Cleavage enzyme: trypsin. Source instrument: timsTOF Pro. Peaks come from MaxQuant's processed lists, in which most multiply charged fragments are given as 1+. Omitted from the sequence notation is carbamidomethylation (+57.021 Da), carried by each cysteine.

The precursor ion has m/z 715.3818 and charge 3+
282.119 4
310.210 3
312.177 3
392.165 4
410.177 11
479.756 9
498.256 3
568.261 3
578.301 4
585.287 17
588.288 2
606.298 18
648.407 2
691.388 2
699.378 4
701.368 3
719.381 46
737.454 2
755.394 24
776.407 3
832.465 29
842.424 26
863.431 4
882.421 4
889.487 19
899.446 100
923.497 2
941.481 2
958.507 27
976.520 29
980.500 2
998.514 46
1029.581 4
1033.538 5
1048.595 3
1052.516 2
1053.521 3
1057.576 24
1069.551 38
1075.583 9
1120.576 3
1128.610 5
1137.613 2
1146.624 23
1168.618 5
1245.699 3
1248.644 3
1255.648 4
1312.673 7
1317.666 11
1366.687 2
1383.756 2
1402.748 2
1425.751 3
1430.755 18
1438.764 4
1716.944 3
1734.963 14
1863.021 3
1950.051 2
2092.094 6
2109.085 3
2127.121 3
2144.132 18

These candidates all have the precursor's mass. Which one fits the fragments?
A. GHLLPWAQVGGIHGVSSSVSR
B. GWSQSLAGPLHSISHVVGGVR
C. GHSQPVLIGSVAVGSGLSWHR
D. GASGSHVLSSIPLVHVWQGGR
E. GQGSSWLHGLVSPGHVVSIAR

The answer is C, GHSQPVLIGSVAVGSGLSWHR. Count of matched b and y ions: 1 for A, 0 for B, 25 for C, 0 for D and 0 for E.

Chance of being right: 98%
Peak identities:
ion	m/z
b3	282.119
internal PVL	310.210
y2	312.177
b4-H2O	392.165
b4	410.177
b10-H2O^2+	479.756
y3	498.256
y4-NH3	568.261
a6	578.301
y4	585.287
b6-H2O	588.288
b6	606.298
a7	691.388
b7-H2O	701.368
b7	719.381
y6	755.394
b8	832.465
y7	842.424
y8-NH3	882.421
b9	889.487
y8	899.446
y18-NH3^2+	923.497
b10-H2O	958.507
b10	976.520
y9-H2O	980.500
y9	998.514
y10-NH3	1052.516
y10-NH3 M+1	1053.521
b11-H2O	1057.576
y10	1069.551
b11	1075.583
b12-H2O	1128.610
b12	1146.624
y11	1168.618
b13	1245.699
y12	1255.648
y13	1312.673
y14	1425.751
y17-H2O	1716.944
y17	1734.963
y18	1863.021
y19	1950.051
prec	2144.132